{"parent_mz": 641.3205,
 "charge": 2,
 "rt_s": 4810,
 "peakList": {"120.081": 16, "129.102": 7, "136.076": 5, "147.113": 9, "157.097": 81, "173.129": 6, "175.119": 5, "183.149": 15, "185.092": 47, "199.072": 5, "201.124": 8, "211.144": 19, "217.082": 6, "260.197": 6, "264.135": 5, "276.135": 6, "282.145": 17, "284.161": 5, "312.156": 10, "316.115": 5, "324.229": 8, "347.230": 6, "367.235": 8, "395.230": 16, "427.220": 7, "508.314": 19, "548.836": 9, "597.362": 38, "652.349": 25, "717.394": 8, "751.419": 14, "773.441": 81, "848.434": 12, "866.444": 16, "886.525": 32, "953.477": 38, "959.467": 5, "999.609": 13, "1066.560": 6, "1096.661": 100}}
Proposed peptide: ASFQMAAEWLK (fairly confident, 90%)
Calculated mass: 1280.6223 Da; Precursor error: +3.2 ppm; Intensity explained: 9%; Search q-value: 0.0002; Precursor neutral mass: 1280.626 Da; Order taken from the database: A1-Q4, A6-W9
Peaks accounted for:
y1: 147.113
y2: 260.197
y6: 717.394
y7: 848.434
y1-H2O: 129.102
y8-NH3: 959.467
imm F: 120.081
Another precursor seems to contribute: SPPILPTLDSLK, charge 2, m/z 640.88; its peaks: b2 185.092, b3 282.145, y3 347.230, b4 395.230, b5 508.314, y7 773.441, y8 886.525, y9 999.609, y10 1096.661

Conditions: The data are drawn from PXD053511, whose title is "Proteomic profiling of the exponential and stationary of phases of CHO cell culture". Sample from Cricetulus griseus. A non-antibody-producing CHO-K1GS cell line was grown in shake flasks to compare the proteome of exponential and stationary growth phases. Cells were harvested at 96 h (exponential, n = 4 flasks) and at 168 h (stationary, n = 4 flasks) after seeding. Recorded for this sample: strain: CHO-K1GS (non-antibody producing); material: cell pellet; medium: CD FortiCHO with 4 mM L-glutamine; treatment: cycloheximide before harvest; dose: 100 µg/ml for 5 min; time: 96 h (exponential phase). Proteins were proteolysed with trypsin. Which instrument and fragmentation? Orbitrap Eclipse and HCD.